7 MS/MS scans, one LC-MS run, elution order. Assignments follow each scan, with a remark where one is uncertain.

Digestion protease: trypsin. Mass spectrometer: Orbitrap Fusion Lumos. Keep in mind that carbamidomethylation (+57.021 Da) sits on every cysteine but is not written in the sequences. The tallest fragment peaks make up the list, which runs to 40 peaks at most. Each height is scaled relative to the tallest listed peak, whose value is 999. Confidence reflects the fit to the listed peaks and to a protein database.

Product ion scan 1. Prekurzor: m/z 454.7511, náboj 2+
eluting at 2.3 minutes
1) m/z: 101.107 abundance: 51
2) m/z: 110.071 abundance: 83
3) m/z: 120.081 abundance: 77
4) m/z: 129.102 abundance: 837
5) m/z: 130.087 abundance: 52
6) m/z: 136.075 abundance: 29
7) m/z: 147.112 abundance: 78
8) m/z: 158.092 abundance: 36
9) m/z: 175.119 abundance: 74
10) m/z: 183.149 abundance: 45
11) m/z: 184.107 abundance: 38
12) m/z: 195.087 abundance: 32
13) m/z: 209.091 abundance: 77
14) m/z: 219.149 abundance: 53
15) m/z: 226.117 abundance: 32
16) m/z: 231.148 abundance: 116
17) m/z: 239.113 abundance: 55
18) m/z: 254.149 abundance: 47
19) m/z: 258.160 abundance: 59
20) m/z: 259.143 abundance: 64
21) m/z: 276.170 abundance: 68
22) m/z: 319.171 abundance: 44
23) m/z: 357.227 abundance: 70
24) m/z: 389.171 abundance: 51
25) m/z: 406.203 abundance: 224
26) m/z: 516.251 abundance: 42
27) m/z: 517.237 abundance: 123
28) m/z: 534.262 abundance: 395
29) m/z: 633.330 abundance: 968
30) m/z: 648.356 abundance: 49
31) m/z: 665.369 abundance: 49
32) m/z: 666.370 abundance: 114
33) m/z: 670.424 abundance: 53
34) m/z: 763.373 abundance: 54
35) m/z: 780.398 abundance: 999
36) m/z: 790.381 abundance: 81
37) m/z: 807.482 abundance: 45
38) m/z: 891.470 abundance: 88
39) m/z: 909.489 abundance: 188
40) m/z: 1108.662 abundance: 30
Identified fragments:
175.119: y1
319.171: y3
406.203: y4
534.262: y5
633.330: y6
780.398: y7
276.170: b2
158.092: y1-NH3
516.251: y5-H2O
517.237: y5-NH3
763.373: y7-NH3
258.160: b2-H2O
259.143: b2-NH3
357.227: b3-H2O
101.107: a1
120.081: Imm-F
Sequence: KFVQSSGR (possible); else KFVQSGSR (possible)
Different peptides fit this precursor.
Neutral mass: 907.488 Da

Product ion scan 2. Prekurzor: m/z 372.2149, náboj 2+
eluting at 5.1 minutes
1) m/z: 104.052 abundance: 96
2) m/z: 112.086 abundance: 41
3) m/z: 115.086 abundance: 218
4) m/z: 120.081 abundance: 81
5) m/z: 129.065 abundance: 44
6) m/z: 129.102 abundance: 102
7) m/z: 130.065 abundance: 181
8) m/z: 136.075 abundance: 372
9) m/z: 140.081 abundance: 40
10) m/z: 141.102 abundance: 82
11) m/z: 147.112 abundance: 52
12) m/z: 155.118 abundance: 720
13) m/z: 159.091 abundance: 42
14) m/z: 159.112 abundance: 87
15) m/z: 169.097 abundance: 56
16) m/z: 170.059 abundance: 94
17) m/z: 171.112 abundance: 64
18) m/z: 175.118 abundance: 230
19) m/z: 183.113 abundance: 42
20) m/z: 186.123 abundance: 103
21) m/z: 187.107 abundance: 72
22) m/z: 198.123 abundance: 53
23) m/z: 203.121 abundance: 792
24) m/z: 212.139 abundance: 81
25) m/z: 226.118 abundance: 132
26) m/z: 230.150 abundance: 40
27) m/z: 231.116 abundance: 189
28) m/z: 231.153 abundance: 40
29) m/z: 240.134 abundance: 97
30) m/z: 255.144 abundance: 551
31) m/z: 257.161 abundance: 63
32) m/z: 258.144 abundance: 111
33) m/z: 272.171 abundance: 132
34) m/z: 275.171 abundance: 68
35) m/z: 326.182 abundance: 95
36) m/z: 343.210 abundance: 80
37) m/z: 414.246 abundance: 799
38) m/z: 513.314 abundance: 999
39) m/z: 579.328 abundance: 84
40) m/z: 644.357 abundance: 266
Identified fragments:
175.118: y1
272.171: y2
343.210: y3
414.246: y4
513.314: y5
257.161: y5(2+)
644.357: y6
231.116: b2
255.144: y2-NH3
326.182: y3-NH3
203.121: a2
141.102: int AP-CO
169.097: int AP
171.112: int VA
240.134: int AAP
104.052: Imm-M
112.086: Imm-R-NH3
Sequence: VMVAAPR (confident)
Neutral mass: 742.415 Da

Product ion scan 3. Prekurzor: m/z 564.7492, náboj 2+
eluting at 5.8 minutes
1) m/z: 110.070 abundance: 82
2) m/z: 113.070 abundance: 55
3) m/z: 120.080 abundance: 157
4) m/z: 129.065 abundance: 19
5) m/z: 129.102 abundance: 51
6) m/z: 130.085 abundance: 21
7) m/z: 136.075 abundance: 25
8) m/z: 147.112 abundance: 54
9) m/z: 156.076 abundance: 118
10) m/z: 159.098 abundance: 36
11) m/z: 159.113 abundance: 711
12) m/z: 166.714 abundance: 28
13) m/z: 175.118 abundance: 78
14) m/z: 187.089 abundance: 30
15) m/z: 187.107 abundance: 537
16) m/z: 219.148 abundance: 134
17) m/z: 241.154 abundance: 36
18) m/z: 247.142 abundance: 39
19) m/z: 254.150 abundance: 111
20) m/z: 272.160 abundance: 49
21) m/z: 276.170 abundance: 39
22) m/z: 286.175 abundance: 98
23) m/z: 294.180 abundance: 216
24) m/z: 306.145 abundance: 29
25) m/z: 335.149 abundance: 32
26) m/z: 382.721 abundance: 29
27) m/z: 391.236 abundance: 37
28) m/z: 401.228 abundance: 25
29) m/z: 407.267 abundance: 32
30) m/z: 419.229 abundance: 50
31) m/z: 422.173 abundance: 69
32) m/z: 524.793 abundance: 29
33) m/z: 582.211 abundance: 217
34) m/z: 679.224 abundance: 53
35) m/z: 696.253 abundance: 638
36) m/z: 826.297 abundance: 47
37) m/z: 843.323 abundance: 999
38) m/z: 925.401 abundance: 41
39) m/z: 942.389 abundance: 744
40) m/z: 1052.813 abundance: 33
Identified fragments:
175.118: y1
335.149: y2
582.211: y4
696.253: y5
843.323: y6
942.389: y7
187.107: b2
286.175: b3
679.224: y5-NH3
826.297: y6-NH3
159.113: a2
219.148: int VF-CO
247.142: int VF
120.080: Imm-F
Sequence: SVVFNCSCR (confident)
Neutral mass: 1127.484 Da

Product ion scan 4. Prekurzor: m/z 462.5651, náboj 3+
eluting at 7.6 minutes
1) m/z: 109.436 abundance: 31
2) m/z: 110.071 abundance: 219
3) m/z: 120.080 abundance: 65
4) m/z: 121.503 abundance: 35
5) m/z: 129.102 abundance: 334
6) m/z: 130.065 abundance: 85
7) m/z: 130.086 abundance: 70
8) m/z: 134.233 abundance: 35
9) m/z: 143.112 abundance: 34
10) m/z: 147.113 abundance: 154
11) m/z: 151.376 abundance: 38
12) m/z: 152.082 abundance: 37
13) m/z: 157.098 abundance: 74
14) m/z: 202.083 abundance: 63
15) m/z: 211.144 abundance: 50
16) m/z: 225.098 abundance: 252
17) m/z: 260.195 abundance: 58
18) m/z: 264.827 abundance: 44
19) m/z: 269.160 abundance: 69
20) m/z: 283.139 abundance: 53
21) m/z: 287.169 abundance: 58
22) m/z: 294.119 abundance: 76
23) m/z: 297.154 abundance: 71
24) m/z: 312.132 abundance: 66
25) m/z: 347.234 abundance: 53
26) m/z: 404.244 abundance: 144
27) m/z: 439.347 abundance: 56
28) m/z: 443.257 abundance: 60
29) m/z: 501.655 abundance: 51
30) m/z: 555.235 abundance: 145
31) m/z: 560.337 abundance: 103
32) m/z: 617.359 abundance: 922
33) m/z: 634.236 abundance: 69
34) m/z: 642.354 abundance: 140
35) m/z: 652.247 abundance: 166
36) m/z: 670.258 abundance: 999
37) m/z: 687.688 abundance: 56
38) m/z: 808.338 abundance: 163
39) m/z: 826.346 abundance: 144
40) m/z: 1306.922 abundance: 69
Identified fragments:
147.113: y1
260.195: y2
347.234: y3
404.244: y4
560.337: y6
617.359: y7
225.098: b2
312.132: b3
555.235: b5
670.258: b6
826.346: b8
129.102: y1-H2O
130.086: y1-NH3
443.257: y5-H2O
294.119: b3-H2O
652.247: b6-H2O
808.338: b8-H2O
157.098: int VG
202.083: int GGS
110.071: Imm-H
Sequence: HSSWGDVGVGGSLK (confident)
Neutral mass: 1384.673 Da

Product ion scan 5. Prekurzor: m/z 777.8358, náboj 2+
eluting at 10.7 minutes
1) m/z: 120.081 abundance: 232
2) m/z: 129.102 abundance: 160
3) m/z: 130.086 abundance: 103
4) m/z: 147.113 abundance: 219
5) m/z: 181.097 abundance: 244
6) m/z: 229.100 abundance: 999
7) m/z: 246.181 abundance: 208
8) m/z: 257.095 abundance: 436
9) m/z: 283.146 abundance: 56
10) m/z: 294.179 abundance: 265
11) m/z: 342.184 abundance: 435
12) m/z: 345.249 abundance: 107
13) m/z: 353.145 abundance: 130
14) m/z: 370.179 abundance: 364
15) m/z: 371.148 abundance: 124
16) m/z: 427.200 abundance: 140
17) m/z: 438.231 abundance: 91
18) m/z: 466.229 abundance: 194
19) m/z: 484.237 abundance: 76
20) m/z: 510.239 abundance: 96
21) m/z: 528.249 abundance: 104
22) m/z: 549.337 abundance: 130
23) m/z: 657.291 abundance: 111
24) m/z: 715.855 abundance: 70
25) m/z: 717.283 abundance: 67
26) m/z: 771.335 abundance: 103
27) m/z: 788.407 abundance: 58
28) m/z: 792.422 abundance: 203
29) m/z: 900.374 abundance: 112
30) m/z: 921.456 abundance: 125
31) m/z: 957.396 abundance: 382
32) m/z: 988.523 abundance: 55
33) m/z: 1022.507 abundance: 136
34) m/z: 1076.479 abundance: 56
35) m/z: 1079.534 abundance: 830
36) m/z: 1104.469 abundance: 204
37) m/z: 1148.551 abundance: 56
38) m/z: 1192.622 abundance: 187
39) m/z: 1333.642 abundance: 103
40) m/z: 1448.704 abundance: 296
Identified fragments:
788.407: y6
988.523: y8
1148.551: y9
Sequence: GM[Oxidation]DSCSLEIANWR (probable)
Neutral mass: 1553.657 Da

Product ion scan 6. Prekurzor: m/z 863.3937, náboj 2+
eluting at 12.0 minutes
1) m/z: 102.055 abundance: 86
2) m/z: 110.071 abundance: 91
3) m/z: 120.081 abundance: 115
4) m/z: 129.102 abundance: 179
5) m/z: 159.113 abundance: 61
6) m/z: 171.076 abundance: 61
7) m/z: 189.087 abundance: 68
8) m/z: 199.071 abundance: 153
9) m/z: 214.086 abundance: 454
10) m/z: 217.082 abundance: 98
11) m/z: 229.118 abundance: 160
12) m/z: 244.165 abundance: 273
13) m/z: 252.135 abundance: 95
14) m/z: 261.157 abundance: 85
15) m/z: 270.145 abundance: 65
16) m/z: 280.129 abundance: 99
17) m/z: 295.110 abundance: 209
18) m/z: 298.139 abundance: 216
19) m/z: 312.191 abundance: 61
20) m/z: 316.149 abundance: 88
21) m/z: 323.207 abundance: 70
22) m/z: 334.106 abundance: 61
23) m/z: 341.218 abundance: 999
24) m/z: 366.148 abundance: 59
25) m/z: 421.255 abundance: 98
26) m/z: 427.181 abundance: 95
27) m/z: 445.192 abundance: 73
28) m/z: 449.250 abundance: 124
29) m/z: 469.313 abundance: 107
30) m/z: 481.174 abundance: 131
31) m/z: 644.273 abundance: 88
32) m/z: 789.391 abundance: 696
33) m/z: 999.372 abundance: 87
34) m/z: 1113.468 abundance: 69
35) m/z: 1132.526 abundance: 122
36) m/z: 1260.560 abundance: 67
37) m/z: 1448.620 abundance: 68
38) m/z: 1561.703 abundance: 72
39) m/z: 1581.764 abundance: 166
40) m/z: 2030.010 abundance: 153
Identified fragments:
261.157: y2
789.391: y7
1132.526: y10
295.110: b2
366.148: b3
481.174: b4
129.102: y1-H2O
334.106: int M[Oxidation]AD
120.081: Imm-F
Sequence: FM[Oxidation]ADIDLDPGCTLNK (probable)
Neutral mass: 1724.773 Da

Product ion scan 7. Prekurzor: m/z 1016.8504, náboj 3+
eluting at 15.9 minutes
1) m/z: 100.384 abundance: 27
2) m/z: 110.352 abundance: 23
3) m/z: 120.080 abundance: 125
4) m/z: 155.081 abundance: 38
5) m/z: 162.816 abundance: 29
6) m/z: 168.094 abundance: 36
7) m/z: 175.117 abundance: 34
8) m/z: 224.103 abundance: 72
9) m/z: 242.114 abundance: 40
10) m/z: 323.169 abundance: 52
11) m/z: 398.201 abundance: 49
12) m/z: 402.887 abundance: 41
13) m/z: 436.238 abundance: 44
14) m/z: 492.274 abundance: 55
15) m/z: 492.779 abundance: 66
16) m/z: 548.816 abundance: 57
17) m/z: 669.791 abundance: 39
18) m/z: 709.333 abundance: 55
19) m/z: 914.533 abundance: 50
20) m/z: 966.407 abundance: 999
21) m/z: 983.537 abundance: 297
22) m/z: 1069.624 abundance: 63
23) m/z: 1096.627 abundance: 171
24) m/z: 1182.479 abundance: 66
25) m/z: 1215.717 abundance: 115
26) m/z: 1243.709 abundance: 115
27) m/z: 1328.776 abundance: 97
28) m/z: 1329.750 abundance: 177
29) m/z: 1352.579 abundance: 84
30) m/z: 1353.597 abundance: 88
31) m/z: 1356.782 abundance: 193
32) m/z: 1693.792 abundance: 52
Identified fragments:
175.117: y1
436.238: y3
709.333: y6
966.407: y8
1182.479: y10
1352.579: y12
983.537: b9
492.274: b9(2+)
1096.627: b10
548.816: b10(2+)
1243.709: b11
1356.782: b12
1328.776: a12
155.081: int PG
224.103: int PGS-H2O
242.114: int PGS
398.201: int PGSVG
120.080: Imm-F
492.779: b9(2+)+i
Sequence: RCLQILAAGLFLPGSVGITDPCESGNFR (probable)
Neutral mass: 3047.529 Da